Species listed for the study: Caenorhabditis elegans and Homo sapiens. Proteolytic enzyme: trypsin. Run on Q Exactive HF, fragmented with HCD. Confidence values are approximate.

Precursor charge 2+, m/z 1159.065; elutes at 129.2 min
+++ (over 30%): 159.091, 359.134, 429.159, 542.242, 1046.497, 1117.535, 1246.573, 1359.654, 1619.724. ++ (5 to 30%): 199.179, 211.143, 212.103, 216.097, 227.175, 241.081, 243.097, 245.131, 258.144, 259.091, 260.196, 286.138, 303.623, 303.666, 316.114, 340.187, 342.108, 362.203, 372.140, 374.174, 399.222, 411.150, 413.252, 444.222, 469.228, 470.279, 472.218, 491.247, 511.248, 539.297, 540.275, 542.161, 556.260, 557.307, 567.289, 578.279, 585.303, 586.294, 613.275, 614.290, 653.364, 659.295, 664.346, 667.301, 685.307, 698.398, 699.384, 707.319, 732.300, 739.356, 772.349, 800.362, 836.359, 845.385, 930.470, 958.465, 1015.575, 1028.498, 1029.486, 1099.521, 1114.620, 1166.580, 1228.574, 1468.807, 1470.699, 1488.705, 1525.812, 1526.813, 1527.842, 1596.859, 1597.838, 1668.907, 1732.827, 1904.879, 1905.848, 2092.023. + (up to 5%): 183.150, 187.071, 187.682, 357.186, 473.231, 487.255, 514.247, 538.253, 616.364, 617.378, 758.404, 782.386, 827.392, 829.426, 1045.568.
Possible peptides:
1. LLWGDIMELEAPLEESESQK: very strong, 99%
Formula: C102H161N23O36S | Explained intensity: 58% | Cleavages seen: 15 of 19 | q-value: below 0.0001 | From protein: ATP-dependent RNA helicase DDX50 (DDX50, Q9BQ39) | Protein positions: 5-24
Fragment matches:
m/z 362.203: y3
m/z 491.247: y4
m/z 578.279: y5
m/z 707.319: y6
m/z 836.359: y7
m/z 1046.497: y9
m/z 1117.535: y10
m/z 1246.573: y11
m/z 1359.654: y12
m/z 1488.705: y13
m/z 1619.724: y14
m/z 1732.827: y15
m/z 1904.879: y17
m/z 227.175: b2
m/z 413.252: b3
m/z 470.279: b4
m/z 585.303: b5
m/z 829.426: b7
m/z 958.465: b8
m/z 258.144: y2-NH3
m/z 473.231: y4-H2O
m/z 1028.498: y9-H2O
m/z 1029.486: y9-NH3
m/z 1099.521: y10-H2O
m/z 1228.574: y11-H2O
m/z 1470.699: y13-H2O
m/z 567.289: b5-H2O
m/z 199.179: a2
m/z 557.307: a5
m/z 930.470: a8
m/z 183.150: int. PL-CO
m/z 211.143: int. PL
m/z 216.097: int. SQ
m/z 241.081: int. EE-H2O
m/z 245.131: int. IM
m/z 259.091: int. EE
m/z 286.138: int. GDI
m/z 340.187: int. PLE
m/z 359.134: int. WGD
m/z 374.174: int. IME
m/z 469.228: int. PLEE
m/z 472.218: int. LWGD
m/z 487.255: int. IMEL
m/z 556.260: int. PLEES
m/z 685.307: int. PLEESE
m/z 159.091: Imm-W